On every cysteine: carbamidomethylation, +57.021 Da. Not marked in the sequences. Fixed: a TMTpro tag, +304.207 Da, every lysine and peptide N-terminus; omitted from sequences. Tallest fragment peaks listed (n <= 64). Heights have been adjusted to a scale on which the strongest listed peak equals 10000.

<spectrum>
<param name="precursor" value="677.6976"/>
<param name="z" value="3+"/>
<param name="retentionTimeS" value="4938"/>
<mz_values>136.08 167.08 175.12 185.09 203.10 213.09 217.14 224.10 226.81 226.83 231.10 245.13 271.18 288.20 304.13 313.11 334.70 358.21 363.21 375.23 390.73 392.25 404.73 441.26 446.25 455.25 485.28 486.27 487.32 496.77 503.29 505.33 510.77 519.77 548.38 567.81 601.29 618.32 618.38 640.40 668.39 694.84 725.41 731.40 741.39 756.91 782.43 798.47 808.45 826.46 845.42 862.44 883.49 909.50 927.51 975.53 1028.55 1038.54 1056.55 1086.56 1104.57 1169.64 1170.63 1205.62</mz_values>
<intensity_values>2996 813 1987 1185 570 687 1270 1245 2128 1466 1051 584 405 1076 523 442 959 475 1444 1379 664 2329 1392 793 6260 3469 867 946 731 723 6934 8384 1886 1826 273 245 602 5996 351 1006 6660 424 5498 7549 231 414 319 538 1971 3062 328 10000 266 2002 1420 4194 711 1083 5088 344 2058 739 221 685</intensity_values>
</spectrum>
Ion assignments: [(175.12, "y1"), (288.20, "y2"), (375.23, "y3"), (503.29, "y4"), (618.32, "y5"), (731.40, "y6"), (862.44, "y7"), (975.53, "y8"), (1104.57, "y9"), (1205.62, "y10"), (392.25, "b1"), (505.33, "b2"), (668.39, "b3"), (725.41, "b4"), (826.46, "b5"), (927.51, "b6"), (1056.55, "b7"), (1169.64, "b8"), (271.18, "y2-NH3"), (358.21, "y3-NH3"), (485.28, "y4-H2O"), (486.27, "y4-NH3"), (601.29, "y5-NH3"), (845.42, "y7-NH3"), (1086.56, "y9-H2O"), (487.32, "b2-H2O"), (808.45, "b5-H2O"), (909.50, "b6-H2O"), (1038.54, "b7-H2O"), (640.40, "a3"), (798.47, "a5"), (1028.55, "a7"), (185.09, "int(TT-H2O)"), (203.10, "int(TT)"), (213.09, "int(TE-H2O)"), (217.14, "int(IM-CO)"), (231.10, "int(TE)"), (245.13, "int(IM)"), (136.08, "Y immonium")]
Leading candidate: SLYGTTEIMLDQSIR
Est. probability: 0.99
Other possibilities: none
PTMs: only the fixed ones | Calculated monoisotopic mass: 2030.0679 Da | Error: +1.5 ppm | Source protein: Putative serine protease (Bd2535, Q6MK75)

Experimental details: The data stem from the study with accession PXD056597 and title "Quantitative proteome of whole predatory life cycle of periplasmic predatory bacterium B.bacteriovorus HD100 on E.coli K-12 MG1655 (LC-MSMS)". The specimen is from Bdellovibrio bacteriovorus HD100. Sample conditions: strain: HD100 and K-12 MG1655; material: cell pellet; genotype: wild type; medium: Ca/HEPES buffer. Proteolytic enzyme: trypsin. MS used: Orbitrap Fusion Lumos.